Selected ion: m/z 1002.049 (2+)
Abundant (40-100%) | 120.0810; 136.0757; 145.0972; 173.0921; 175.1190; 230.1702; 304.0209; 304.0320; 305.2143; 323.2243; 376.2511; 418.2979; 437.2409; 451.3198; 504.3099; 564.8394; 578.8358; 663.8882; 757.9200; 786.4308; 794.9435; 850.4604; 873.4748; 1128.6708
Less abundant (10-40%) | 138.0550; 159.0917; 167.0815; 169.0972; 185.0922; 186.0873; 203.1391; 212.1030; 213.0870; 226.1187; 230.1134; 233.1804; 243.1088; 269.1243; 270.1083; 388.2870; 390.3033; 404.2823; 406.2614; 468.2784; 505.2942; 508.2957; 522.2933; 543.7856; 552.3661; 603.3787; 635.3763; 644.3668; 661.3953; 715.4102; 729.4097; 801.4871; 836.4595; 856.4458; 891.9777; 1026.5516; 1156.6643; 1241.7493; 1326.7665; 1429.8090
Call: [TMTpro]-AERPDGLILGMGGQTAL
ID confidence: very strong
Modifications: a TMTpro tag on the N-terminus
Chemical formula: C80[13C]7H148N22[15N]2O27S
Calculated monoisotopic mass: 2002.0842 Da
Explained intensity: 35%
Cleavages seen: 12 of 16
Precursor neutral mass: 2002.083 Da
Residues the ladder does not order: P4-D5, G6-I8, A16-L17
Fragment annotation: 203.1391 (y(2)); 376.2511 (b(1)); 505.2942 (b(2)); 661.3953 (b(3)); 873.4748 (b(5)); 1156.6643 (b(8)); 578.8358 (b(8)²⁺); 635.3763 (b(9)²⁺); 1326.7665 (b(10)); 663.8882 (b(10)²⁺); 729.4097 (b(11)²⁺); 757.9200 (b(12)²⁺); 786.4308 (b(13)²⁺); 850.4604 (b(14)²⁺); 644.3668 (b(3)-NH3); 856.4458 (b(5)-NH3); 1026.5516 (b(7)-NH3); 891.9777 (b(15)-H2O²⁺); 1128.6708 (a(8)); 243.1088 (int. GGQ); 270.1083 (int. PDG); 305.2143 (cleaved tag)

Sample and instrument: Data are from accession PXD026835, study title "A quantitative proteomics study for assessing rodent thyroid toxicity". The sample is from Rattus norvegicus. Sample conditions: strain: Wistar (RjHan:WI), male; material: liver; fraction: 2. The digesting enzyme was trypsin. Peptides were fragmented with HCD and the spectra were recorded on Q Exactive HF.